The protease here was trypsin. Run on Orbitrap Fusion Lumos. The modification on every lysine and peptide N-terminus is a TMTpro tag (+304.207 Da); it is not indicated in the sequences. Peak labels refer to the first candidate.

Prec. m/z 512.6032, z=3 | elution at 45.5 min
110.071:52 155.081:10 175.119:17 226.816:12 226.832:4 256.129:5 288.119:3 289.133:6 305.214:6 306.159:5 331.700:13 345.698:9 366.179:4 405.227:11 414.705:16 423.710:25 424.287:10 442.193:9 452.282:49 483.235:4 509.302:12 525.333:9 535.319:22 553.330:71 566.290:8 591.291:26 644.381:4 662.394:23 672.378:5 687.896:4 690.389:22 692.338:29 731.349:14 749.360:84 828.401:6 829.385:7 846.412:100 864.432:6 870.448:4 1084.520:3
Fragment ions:
y8 846.41
y7 749.36
b2 553.33
H immonium 110.07
b1 452.28
y6 692.34
y5 591.29
y8++ 423.71
a3 662.39
b2-H2O 535.32
b3 690.39
y1 175.12
y8-H2O++ 414.71
y7-H2O 731.35
y3 405.23
int PG 155.08
a1 424.29
a2 525.33
b3++ 345.70
int PGTGE 442.19
b8++ 566.29
y8-NH3 829.39
y8-H2O 828.40
intact tag 305.21
y2-NH3 289.13
b3-H2O 672.38
int PGT 256.13
y2 306.16
y7-H2O++ 366.18
y9-H2O++ 483.24
int TGE 288.12
y10 1084.52
Peptide call: FTHPGTGEVMR
ID confidence: 0.99
PTMs: only the fixed ones | Chemical formula: C61[13C]7H107N17[15N]2O19S | Monoisotopic mass: 1534.7887 Da | Precursor error: -0.6 ppm